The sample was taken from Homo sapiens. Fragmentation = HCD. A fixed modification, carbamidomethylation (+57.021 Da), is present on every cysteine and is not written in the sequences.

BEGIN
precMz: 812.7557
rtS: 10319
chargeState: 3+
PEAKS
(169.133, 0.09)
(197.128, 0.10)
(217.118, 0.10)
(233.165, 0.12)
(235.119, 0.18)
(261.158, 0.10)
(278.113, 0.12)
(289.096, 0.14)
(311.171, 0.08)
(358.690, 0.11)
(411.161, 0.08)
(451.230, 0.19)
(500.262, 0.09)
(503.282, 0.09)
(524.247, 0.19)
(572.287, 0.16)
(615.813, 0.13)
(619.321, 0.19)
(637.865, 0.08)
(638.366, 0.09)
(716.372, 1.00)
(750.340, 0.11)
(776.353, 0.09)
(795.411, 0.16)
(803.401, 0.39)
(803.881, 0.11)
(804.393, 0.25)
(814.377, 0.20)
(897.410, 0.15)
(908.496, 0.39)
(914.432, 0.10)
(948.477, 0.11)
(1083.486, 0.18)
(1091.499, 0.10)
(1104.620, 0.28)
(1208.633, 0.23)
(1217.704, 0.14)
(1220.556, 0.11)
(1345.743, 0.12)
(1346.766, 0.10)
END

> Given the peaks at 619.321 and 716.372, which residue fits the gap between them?
The gap comes to 97.051. The residue that fits is proline (P), residue mass 97.053.

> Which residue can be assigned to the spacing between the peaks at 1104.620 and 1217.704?
The gap amounts to 113.084; the matching residue is leucine or isoleucine (L/I) at residue mass 113.084.

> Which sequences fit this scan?
IFSHPNVLPVLGACQSPPAPHPT (99%)

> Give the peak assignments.
- PV-CO internal, 169.133
- PV internal, 197.128
- y2, 217.118
- a2, 233.165
- HP internal, 235.119
- b2, 261.158
- CQ internal, 289.096
- PNV internal, 311.171
- y7++, 358.690
- y4, 451.230
- PPAPH internal, 500.262
- b9++, 503.282
- y6, 619.321
- b12++, 637.865
- b12++ M+1, 638.366
- y7, 716.372
- b7, 795.411
- y8, 803.401
- b8, 908.496
- y9-NH3, 914.432
- y10, 1091.499
- b10, 1104.620
- b11, 1217.704

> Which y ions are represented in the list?
y2, y4, y6, y7, y8 and y10.

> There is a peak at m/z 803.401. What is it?
The peak at m/z 803.401 is the ion y8, which here means the last 8 residues (SPPAPHPT), charge 1+.